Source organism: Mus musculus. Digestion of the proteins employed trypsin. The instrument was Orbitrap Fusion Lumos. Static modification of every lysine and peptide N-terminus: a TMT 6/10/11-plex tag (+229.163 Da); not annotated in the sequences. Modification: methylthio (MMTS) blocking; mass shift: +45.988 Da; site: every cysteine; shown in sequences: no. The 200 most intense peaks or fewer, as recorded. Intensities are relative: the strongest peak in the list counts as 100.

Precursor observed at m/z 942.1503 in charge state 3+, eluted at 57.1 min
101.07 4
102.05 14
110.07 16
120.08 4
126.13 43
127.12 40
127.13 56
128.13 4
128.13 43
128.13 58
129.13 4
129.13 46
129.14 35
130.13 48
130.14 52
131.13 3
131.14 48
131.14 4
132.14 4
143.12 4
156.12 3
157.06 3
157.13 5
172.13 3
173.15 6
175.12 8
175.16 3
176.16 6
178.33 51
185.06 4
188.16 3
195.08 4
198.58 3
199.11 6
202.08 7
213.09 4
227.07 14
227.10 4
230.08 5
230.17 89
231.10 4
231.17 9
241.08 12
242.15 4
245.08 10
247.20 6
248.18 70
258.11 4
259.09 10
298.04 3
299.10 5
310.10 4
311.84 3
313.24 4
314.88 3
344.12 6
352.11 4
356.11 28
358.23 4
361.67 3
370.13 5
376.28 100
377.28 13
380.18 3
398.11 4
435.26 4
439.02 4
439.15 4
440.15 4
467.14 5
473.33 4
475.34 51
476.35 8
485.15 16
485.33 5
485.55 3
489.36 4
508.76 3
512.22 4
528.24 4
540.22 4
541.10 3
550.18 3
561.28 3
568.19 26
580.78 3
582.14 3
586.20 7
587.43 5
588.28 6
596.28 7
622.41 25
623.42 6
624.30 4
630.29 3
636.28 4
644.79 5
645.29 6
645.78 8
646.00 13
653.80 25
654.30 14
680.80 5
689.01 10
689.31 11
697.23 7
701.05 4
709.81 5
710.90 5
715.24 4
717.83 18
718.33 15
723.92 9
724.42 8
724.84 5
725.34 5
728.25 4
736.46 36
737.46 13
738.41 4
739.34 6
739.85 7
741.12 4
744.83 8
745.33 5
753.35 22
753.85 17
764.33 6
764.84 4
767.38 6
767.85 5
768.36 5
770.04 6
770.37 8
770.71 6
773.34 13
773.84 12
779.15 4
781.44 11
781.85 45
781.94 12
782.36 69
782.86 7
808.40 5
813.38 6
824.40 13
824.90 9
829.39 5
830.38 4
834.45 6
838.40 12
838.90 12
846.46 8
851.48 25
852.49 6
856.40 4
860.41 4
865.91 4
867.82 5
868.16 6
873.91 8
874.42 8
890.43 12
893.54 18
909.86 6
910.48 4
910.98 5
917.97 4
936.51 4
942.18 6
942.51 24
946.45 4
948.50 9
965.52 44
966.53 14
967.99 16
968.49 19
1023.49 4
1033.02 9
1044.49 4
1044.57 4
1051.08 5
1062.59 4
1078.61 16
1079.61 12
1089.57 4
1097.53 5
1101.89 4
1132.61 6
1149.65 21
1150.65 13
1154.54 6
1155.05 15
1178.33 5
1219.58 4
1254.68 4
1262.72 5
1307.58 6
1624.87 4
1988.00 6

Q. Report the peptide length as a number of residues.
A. Residues: 23.

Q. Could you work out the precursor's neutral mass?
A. Computed: 2823.429 Da. Method: (m/z − 1.00728) × 3.

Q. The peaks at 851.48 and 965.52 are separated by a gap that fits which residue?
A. Here the gap is 114.04, a match for asparagine (N) with its residue mass of 114.04.

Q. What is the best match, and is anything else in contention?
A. NSNSHSSTFDAGAGIALNDNFVK
Match confidence: almost certain

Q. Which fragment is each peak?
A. imm(H) 110.07, imm(F) 120.08, tag reporter 126.13, tag reporter 127.12, tag reporter 127.13, tag reporter 128.13, tag reporter 128.13, tag reporter 128.13, tag reporter 129.13, tag reporter 129.13, tag reporter 129.14, tag reporter 130.13, tag reporter 130.14, tag reporter 131.13, tag reporter 131.14, tag reporter 131.14, tag reporter M+1 132.14, SN internal 202.08, ND internal 230.08, intact tag 230.17, intact tag M+1 231.17, AGI internal 242.15, NDN internal 344.12, y1 376.28, y1 M+1 377.28, y2 475.34, y2 M+1 476.35, b9++ 596.28, y3 622.41, y3 M+1 623.42, b10-H2O++ 644.79, b10-NH3++ 645.29, b10-NH3++ M+1 645.78, b10++ 653.80, b10++ M+1 654.30, b11-NH3++ 680.80, b11++ 689.31, b12++ 717.83, b12++ M+1 718.33, y4 736.46, y4 M+1 737.46, b13-NH3++ 744.83, b13++ 753.35, b13++ M+1 753.85, b14-NH3++ 773.34, b14-NH3++ M+1 773.84, b14++ 781.85, b14++ M+1 782.36, b14++ M+2 782.86, b15-H2O++ 829.39, y5-NH3 834.45, b15++ 838.40, b15++ M+1 838.90, y5 851.48, y5 M+1 852.49, b16++ 873.91, b16++ M+1 874.42, y6-NH3 948.50, y6 965.52, y6 M+1 966.53, b8 1044.49, y7 1078.61, y7 M+1 1079.61, y8-NH3 1132.61, y8 1149.65, y8 M+1 1150.65, y9 1262.72

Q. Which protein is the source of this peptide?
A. Glyceraldehyde-3-phosphate dehydrogenase (Gapdh, P16858), residues 285 to 307 (other genes whose proteins hold it: 3).